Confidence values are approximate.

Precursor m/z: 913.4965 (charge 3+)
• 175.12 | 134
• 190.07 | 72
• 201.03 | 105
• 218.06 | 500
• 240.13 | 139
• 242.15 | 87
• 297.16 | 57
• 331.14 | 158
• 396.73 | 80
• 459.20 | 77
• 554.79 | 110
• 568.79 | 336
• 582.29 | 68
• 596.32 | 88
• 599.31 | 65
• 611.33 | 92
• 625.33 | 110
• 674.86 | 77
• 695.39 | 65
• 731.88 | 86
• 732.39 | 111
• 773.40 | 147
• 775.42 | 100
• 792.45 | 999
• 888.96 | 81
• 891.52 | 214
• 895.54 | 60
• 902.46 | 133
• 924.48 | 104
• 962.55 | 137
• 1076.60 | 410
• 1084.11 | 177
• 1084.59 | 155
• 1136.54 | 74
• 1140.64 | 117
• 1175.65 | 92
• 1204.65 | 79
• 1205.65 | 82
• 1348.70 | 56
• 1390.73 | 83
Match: GC[Carbamidomethyl]IQISSRPHIVNTVNAVPVNHVAR (confidence 99%)
PTMs: carbamidomethylation on C2; Error: +4.3 ppm; Matched intensity: 82%; Protein match: Alpha-aminoadipate reductase (lys-3, Q1K933); Position in protein: 981-1005; Observed mass: 2737.468 Da; Residues whose order the peaks leave open: G1-C2, S6-R8, P9-H10, N21-A24
Peak assignments:
ion	m/z
y1	175.12
y5	596.32
y6	695.39
y7	792.45
y7^2	396.73
y8	891.52
y9	962.55
y10	1076.60
y11	1175.65
y13	1390.73
y20^2	1084.11
y21^2	1140.64
y22^2	1204.65
b2	218.06
b3	331.14
b4	459.20
b8	902.46
b10	1136.54
b10^2	568.79
b11^2	625.33
b12	1348.70
b12^2	674.86
b13^2	731.88
b16^2	888.96
b17^2	924.48
y7-NH3	775.42
b14-H2O^2	773.40
a2	190.07
internal-IQ	242.15

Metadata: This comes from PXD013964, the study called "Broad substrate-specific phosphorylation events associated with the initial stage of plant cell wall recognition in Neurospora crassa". Origin (species): Neurospora crassa. The sample: strain: FGSC 2489; genotype: wild type; medium: Vogel's salts, pre-grown on 2% sucrose; treatment: D-xylose; dose: 2 mM; time: 2 minute. Digestion was done with trypsin. These spectra were measured on Q Exactive.